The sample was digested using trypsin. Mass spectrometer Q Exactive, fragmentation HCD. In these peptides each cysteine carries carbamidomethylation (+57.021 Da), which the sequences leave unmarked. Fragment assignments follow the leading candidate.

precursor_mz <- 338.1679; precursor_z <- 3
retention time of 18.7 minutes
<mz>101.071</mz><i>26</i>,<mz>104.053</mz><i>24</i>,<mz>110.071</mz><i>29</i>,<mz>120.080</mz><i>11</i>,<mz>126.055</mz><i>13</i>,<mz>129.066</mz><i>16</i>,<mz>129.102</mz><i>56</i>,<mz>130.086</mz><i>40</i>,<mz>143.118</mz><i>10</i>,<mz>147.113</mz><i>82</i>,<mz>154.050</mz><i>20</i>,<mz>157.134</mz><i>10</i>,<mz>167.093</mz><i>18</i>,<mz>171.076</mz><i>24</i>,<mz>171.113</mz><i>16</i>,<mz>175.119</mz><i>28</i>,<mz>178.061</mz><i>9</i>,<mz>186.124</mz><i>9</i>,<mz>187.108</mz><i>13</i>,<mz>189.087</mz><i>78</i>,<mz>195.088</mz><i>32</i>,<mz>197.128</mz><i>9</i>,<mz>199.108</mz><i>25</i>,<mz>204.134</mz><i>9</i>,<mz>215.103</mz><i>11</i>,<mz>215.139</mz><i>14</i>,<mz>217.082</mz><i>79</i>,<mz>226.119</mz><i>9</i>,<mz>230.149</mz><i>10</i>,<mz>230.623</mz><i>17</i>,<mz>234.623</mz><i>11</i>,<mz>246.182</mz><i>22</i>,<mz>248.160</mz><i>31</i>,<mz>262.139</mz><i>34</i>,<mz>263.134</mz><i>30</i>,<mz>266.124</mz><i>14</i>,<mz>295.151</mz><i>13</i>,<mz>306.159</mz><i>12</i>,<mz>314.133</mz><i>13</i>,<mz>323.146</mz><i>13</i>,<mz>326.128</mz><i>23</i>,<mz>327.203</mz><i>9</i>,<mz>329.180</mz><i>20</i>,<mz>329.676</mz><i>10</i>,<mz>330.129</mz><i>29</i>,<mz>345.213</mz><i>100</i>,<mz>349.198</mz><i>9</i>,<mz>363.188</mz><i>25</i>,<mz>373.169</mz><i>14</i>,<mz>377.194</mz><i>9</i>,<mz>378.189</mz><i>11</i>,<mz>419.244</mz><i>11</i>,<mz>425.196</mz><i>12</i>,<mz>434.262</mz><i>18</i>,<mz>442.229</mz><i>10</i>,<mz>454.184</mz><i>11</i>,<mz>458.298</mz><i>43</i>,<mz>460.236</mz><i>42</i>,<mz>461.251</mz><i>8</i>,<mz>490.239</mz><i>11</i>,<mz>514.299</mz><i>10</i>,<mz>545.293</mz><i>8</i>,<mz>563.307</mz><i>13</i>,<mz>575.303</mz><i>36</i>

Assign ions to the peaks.
147.113 is y1 +K, 262.139 is y2 +D, 363.188 is y3 +T, 460.236 is y4 +P, 230.623 is y4 2+, 129.066 is b2 +GA, 323.146 is b4 +GH, 454.184 is b5 +M, 129.102 is y1-H2O, 130.086 is y1-NH3, 442.229 is y4-H2O, 101.071 is a2, 295.151 is a4, 266.124 is AGH internal, 314.133 is PTD internal, 326.128 is GHM internal, 425.196 is GHMV internal, 104.053 is imm M, 110.071 is imm H

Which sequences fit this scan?
GAGHMVPTDK
Assignment confidence: confident
Alternative assignments: none

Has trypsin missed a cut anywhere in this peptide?
No missed cleavages.

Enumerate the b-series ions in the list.
b2, b4 and b5.

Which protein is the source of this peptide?
Lysosomal protective protein (CTSA, P10619, Homo sapiens), residues 454 to 463; it is shared, with other genes numbering 1.